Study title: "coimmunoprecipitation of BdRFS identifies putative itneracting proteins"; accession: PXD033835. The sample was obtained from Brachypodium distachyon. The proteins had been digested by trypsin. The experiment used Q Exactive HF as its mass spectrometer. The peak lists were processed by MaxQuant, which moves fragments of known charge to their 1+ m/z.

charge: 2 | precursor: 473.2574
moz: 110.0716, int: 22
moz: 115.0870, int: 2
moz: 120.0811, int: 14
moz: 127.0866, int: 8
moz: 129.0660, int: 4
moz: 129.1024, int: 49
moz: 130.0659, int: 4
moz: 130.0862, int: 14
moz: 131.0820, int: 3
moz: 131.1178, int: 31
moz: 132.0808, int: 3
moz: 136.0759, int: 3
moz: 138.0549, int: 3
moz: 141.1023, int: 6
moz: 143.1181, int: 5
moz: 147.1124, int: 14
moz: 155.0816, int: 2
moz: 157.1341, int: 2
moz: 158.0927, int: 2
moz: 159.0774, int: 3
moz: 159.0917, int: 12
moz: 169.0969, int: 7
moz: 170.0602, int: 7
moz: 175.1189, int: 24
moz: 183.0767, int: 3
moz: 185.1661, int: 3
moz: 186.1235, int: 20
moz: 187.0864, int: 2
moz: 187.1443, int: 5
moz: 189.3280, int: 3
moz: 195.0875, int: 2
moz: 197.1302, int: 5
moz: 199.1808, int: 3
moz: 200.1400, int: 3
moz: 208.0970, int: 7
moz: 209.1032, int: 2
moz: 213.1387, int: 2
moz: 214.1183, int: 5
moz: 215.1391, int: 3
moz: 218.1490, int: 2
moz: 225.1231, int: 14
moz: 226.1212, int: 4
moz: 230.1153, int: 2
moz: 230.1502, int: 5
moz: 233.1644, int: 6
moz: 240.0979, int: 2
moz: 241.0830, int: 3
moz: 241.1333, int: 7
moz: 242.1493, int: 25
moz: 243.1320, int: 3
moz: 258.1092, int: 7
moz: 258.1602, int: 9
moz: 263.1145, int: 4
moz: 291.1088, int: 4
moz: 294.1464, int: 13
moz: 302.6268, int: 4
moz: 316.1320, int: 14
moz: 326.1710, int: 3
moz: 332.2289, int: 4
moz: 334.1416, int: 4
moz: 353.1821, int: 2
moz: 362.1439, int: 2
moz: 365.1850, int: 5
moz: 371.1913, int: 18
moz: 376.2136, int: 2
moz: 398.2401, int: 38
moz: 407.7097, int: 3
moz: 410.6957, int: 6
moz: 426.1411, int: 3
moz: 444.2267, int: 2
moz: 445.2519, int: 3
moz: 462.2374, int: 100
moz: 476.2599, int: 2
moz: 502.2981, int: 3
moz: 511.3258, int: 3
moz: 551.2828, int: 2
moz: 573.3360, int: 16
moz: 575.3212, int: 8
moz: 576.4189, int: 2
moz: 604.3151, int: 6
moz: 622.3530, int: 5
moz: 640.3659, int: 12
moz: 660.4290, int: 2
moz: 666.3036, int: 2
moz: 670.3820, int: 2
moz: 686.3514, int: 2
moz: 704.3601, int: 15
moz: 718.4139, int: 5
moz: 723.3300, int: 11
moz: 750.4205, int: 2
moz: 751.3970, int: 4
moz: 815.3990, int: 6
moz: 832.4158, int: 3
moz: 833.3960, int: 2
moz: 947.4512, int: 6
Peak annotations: y1+ +K (147.1124), y2+ +M[Oxidation] (294.1464), y3+ +A (365.1850), y4+ +P (462.2374), y5+ +I (575.3212), y6+ +E (704.3601), y7+ +Q (832.4158), b2+ +IQ (242.1493), b3+ +E (371.1913), y1-H2O+ (129.1024), y1-NH3+ (130.0862), y2-CH4SO+ (230.1502), y4-CH4SO+ (398.2401), y4-H2O+ (444.2267), y5-CH4SO+ (511.3258), y6-CH4SO+ (640.3659), y6-H2O+ (686.3514), y7-NH3+ (815.3990), y7-H2O++ (407.7097), b2-NH3+ (225.1231), b3-H2O+ (353.1821), PAM[Oxidation] internal (316.1320)
Assignment: IQEIPAM[Oxidation]K (confidence 0.99)
Modified residues: oxidation on M7
Theoretical neutral mass: 944.5001 Da
Precursor error: +0.2 ppm
Intensity explained: 48%
Cleavages seen: 7 of 7
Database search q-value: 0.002
Source protein: Large ribosomal subunit protein uL15/eL18 domain-containing protein (LOC100840309, I1HLM5)
Location: 92-99
Taxon: Brachypodium distachyon
Observed mass: 944.500 Da